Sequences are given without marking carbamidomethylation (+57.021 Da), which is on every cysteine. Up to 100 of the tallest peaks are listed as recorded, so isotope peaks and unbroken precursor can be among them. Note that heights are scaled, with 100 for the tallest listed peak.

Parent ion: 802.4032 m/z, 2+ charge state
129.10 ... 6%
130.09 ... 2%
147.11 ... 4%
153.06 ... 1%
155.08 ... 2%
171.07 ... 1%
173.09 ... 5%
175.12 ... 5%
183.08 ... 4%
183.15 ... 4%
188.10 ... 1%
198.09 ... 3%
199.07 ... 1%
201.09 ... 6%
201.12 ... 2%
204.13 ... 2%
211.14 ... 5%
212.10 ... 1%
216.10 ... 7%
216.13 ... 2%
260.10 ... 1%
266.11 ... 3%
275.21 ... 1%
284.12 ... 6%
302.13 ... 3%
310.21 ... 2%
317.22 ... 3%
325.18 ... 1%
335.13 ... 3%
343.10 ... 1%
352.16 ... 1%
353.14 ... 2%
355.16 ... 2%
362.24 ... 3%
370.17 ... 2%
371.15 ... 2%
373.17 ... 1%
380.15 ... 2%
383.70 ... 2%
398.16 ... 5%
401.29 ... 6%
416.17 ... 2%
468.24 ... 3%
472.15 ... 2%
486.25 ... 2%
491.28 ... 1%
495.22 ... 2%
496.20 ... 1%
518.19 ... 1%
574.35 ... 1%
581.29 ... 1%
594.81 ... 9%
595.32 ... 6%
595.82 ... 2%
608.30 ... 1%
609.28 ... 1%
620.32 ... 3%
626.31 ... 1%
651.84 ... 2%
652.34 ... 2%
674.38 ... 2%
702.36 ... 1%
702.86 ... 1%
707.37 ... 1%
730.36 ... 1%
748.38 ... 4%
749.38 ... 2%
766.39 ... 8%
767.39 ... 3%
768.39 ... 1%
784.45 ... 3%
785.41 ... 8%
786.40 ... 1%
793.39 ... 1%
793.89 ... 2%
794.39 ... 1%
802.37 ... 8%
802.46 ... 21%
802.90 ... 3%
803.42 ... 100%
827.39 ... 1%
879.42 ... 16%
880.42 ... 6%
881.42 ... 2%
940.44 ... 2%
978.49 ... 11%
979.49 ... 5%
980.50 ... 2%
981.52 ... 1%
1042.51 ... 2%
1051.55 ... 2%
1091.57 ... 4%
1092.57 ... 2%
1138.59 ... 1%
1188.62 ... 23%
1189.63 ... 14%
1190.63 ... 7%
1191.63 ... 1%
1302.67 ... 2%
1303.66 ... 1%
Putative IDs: {"EATNPLVMQEESKK": "99%"}
Modifications: none
Elemental formula: C67H114N18O25S
Calculated mass: 1602.7923 Da
Mass error: -0.3 ppm
Cleavages seen: 12 of 13
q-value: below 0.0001
Source protein: Protein disulfide-isomerase (PDIA3, A0A671XUZ4)
Measured neutral mass: 1602.792 Da
Residues whose order the peaks leave open: E1-A2
Peak assignments:
129.10: y(1)-H2O
130.09: y(1)-NH3
147.11: y(1)
173.09: a(2)
183.08: b(2)-H2O
183.15: internal PL-CO
188.10: internal TN-CO
198.09: internal TN-H2O
201.09: b(2)
211.14: internal PL
212.10: internal NP
216.10: internal TN
216.13: internal SK
260.10: internal MQ
275.21: y(2)
284.12: b(3)-H2O
302.13: b(3)
310.21: internal PLV
325.18: internal NPL
362.24: y(3)
398.16: b(4)-H2O
416.17: b(4)
491.28: y(4)
495.22: b(5)-H2O
496.20: b(5)-NH3
518.19: internal MQEE
594.81: y(10)^2
595.32: y(10)^2 M+1
595.82: y(10)^2 M+2
608.30: b(6)-H2O
609.28: b(6)-NH3
620.32: y(5)
626.31: b(6)
651.84: y(11)^2
652.34: y(11)^2 M+1
702.36: y(12)^2
702.86: y(12)^2 M+1
707.37: b(7)-H2O
730.36: y(6)-H2O
748.38: y(6)
749.38: y(6) M+1
793.39: p-H2O^2
793.89: p-NH3^2
794.39: p-NH3^2 M+1
879.42: y(7)
880.42: y(7) M+1
881.42: y(7) M+2
978.49: y(8)
979.49: y(8) M+1
980.50: y(8) M+2
1091.57: y(9)
1092.57: y(9) M+1
1188.62: y(10)
1189.63: y(10) M+1
1190.63: y(10) M+2
1191.63: y(10) M+3
1302.67: y(11)

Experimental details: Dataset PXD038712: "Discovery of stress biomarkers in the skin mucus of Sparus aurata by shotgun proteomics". The sample derives from Sparus aurata. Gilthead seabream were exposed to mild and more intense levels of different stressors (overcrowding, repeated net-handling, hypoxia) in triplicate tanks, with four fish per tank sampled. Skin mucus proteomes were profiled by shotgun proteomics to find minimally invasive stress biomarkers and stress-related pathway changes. Experimental condition: material: skin mucus; treatment: hypoxia. Digested with trypsin. Data acquired on Q Exactive.